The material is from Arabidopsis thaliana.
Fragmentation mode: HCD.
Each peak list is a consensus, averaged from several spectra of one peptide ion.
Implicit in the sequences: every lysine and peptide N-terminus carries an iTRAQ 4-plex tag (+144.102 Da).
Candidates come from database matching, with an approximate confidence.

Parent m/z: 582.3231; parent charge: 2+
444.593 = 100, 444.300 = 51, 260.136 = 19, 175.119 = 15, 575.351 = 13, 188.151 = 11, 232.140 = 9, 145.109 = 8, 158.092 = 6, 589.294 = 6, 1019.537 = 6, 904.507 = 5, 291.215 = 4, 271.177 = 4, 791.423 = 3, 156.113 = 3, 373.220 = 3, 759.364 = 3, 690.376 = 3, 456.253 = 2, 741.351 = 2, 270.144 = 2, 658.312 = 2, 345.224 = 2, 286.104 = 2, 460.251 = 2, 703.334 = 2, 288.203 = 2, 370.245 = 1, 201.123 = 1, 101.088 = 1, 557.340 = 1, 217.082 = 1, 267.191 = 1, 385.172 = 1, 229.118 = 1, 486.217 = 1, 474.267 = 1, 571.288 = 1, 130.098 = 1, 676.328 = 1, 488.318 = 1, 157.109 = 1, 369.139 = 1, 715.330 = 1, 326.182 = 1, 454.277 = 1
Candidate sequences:
1. DLTDSTVLR	0.99
Modified residues: only the fixed ones; Formula: C46[13C]3H86N13[15N]O18; Monoisotopic mass: 1162.6316 Da; Share of listed intensity explained: 36%; Order taken from the database: T6-V7
Fragment ions:
m/z 145.109: intact tag
m/z 157.109: y1-H2O
m/z 158.092: y1-NH3
m/z 175.119: y1
m/z 232.140: a1
m/z 260.136: b1
m/z 271.177: y2-NH3
m/z 288.203: y2
m/z 345.224: a2
m/z 370.245: y3-NH3
m/z 373.220: b2
m/z 456.253: b3-H2O
m/z 474.267: b3
m/z 488.318: y4
m/z 557.340: y5-H2O
m/z 571.288: b4-H2O
m/z 575.351: y5
m/z 589.294: b4
m/z 658.312: b5-H2O
m/z 676.328: b5
m/z 690.376: y6
m/z 759.364: b6-H2O
m/z 791.423: y7
m/z 904.507: y8